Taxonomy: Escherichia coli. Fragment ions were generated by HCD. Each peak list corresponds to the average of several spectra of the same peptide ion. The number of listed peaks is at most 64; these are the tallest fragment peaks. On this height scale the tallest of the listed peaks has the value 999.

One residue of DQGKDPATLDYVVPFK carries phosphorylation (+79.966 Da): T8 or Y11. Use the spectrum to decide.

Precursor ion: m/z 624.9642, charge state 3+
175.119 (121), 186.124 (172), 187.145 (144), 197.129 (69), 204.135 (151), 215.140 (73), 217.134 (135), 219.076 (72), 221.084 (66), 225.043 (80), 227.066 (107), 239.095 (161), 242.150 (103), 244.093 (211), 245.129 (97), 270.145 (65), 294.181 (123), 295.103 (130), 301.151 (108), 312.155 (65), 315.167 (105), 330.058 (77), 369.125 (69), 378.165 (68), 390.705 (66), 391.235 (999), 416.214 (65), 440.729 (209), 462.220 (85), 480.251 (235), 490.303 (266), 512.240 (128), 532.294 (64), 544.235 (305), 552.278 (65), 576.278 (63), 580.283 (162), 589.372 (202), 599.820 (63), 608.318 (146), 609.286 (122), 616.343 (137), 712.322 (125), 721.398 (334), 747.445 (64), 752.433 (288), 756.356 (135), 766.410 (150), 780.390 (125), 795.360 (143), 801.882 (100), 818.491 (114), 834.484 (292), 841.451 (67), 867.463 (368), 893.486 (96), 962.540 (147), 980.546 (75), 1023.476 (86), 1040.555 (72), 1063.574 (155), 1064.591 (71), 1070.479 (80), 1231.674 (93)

Answer: T8 (DQGKDPAT(ph)LDYVVPFK). A fit to y6 at 752.433, y7 at 867.463 and y8 at 980.546 is obtained with T8 and not with Y11.

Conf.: secure, 99%
Peak annotations:
  186.124 int. GK
  197.129 int. VP
  217.134 int. PF-CO
  227.066 b2-NH3
  244.093 b2
  245.129 int. PF
  294.181 y2
  295.103 int. T(ph)L
  301.151 int. GKD
  378.165 int. DYV
  391.235 y3
  490.303 y4
  512.240 b10-H3PO4^2
  532.294 y9-H3PO4^2
  544.235 b5
  589.372 y5
  616.343 y11-H3PO4^2
  712.322 b7
  752.433 y6
  766.410 y14-H3PO4^2
  795.360 b8-H3PO4
  867.463 y7
  962.540 y8-H2O
  980.546 y8
  1023.476 b10-H3PO4
  1063.574 y9-H3PO4
  1064.591 y9-H3PO4+i
  1231.674 y11-H3PO4